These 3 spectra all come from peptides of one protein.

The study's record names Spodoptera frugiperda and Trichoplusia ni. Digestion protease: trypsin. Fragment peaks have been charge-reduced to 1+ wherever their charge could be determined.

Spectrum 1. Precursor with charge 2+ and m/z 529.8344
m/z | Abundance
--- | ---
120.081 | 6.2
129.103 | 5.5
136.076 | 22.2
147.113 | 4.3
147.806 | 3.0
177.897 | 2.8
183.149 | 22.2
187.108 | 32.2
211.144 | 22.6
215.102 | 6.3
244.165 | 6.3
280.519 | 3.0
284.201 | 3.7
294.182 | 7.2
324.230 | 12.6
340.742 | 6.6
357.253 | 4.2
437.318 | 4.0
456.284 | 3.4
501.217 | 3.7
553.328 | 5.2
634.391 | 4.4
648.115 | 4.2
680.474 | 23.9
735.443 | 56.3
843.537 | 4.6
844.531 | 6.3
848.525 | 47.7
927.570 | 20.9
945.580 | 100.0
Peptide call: LPLTQIVFK
Match probability: 99%
Matched peaks:
y1: 147.11
y2: 294.18
y5: 634.39
y6: 735.44
y7: 848.53
y8: 945.58
b2: 211.14
b3: 324.23
b5: 553.33
y1-18: 129.10
y8-18: 927.57
a2: 183.15
int(LTQI): 456.28
imm. F: 120.08

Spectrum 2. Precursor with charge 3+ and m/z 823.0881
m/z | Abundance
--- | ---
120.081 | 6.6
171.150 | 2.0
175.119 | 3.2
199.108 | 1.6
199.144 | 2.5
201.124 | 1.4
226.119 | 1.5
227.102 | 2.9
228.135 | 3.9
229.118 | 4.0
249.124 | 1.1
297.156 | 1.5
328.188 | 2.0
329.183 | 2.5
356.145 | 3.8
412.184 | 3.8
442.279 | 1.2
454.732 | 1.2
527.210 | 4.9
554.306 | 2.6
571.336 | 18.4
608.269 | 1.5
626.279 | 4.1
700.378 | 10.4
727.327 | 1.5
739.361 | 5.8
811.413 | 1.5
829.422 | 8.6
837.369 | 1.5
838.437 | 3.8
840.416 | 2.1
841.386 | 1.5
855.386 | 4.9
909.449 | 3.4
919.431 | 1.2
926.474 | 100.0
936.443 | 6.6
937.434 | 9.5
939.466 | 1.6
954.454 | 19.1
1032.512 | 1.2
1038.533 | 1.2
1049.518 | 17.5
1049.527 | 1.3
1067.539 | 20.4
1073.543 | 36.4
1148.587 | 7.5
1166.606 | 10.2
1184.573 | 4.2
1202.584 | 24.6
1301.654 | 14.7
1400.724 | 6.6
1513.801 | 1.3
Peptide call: LNTPQADDVIVVEFPEEPLWR
Match probability: 99%
Matched peaks:
y1: 175.12
y4: 571.34
y5: 700.38
y6: 829.42
y7: 926.47
y8: 1073.54
y9: 1202.58
y10: 1301.65
y11: 1400.72
y12: 1513.80
b2: 228.14
b3: 329.18
b8: 855.39
b9: 954.45
b10: 1067.54
b11: 1166.61
y4-17: 554.31
y6-18: 811.41
y7-17: 909.45
y7-18^2: 454.73
y9-18: 1184.57
b8-18: 837.37
b9-18: 936.44
b9-17: 937.43
b10-18: 1049.53
b11-18: 1148.59
int(VV-28): 171.15
int(TP): 199.11
int(VV): 199.14
int(VE-28): 201.12
int(PQ): 226.12
int(PE): 227.10
int(VE): 229.12
int(PQA): 297.16
int(DVI): 328.19
int(PEE): 356.15
int(PQAD): 412.18
int(PQADD): 527.21
int(PQADDV): 626.28
imm. F: 120.08

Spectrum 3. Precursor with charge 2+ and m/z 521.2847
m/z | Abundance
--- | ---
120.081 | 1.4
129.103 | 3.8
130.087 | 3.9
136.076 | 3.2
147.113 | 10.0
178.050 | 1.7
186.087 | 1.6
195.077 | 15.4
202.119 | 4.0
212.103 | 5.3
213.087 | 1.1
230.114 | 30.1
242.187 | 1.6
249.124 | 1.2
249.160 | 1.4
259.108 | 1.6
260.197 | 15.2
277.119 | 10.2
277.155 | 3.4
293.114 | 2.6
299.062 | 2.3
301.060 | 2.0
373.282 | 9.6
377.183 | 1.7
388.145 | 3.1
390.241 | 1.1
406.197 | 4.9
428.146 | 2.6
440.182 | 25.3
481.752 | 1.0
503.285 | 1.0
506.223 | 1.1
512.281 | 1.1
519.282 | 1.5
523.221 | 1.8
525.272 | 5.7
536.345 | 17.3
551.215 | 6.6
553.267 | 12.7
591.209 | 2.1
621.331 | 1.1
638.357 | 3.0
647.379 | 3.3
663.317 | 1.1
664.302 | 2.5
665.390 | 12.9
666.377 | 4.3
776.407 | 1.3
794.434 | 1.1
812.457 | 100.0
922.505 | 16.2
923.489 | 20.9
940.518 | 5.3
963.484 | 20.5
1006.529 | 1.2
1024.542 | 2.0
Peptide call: TQFEYLLK
Match probability: 99%
Matched peaks:
y1: 147.11
y2: 260.20
y3: 373.28
y4: 536.35
y5: 665.39
y6: 812.46
y7: 940.52
b2: 230.11
b3: 377.18
b4: 506.22
y1-18: 129.10
y1-17: 130.09
y2-18: 242.19
y5-18: 647.38
y7-18: 922.51
y7-17: 923.49
b2-18: 212.10
b2-17: 213.09
a2: 202.12
precursor-18^2: 512.28
int(FE-28): 249.12
int(YL-28): 249.16
int(FE-18): 259.11
int(FE): 277.12
int(YL): 277.16
int(EY): 293.11
int(YLL): 390.24
int(EYL): 406.20
int(FEY): 440.18
int(EYLL): 519.28
int(FEYL): 553.27
imm. F: 120.08
imm. Y: 136.08

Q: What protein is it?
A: Prolyl endopeptidase (LOC113496371, A0A7E5VSN9, Trichoplusia ni).

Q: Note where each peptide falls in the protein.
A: LNTPQADDVIVVEFPEEPLWR (273-293), LPLTQIVFK (333-341), TQFEYLLK (662-669).

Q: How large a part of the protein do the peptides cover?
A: 38/765 residues (5%).